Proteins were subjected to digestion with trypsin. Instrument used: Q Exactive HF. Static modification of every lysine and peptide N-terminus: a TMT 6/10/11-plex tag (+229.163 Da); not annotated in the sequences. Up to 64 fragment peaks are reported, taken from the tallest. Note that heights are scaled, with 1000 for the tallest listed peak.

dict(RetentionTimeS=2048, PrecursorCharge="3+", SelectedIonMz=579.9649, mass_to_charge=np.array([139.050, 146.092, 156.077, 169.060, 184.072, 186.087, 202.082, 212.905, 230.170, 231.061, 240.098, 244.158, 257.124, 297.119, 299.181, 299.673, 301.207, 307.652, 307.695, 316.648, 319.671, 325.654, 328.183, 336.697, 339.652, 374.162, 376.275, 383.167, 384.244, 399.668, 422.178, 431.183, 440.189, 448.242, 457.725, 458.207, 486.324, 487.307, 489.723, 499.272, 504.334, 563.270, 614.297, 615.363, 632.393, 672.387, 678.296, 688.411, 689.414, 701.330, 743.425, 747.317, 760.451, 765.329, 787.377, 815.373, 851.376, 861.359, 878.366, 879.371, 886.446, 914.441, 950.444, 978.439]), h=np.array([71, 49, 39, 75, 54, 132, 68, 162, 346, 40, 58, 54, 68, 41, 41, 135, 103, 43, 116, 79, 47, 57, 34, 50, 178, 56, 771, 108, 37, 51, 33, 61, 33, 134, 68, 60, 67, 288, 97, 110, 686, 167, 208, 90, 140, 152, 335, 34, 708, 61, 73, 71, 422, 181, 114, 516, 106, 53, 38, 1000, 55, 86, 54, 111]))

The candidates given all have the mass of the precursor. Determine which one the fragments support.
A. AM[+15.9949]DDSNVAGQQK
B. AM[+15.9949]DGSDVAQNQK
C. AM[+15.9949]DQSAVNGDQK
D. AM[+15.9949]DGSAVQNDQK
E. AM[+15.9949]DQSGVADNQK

A
Matches (b and y ions) = 12 for A, 5 for B, 5 for C, 5 for D and 5 for E.

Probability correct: 0.99
Peaks accounted for:
y1	376.275
y2	504.334
y3	632.393
y4	689.414
y5	760.451
b1	301.207
b2	448.242
b3	563.270
b4	678.296
b5	765.329
b6	879.371
b7	978.439
y2-H2O	486.324
y2-NH3	487.307
y2-NH3^2+	244.158
y3-NH3	615.363
y4-NH3	672.387
y4-NH3^2+	336.697
y5-NH3	743.425
b2-CH4SO	384.244
b3-CH4SO	499.272
b4-CH4SO	614.297
b5-CH4SO	701.330
b5-H2O	747.317
b6-CH4SO	815.373
b6-H2O	861.359
b7-CH4SO	914.441
a6	851.376
a7	950.444
int. SN-H2O	184.072
int. GQ	186.087
int. SN	202.082
int. DD	231.061
int. QQ	257.124
intact tag	230.170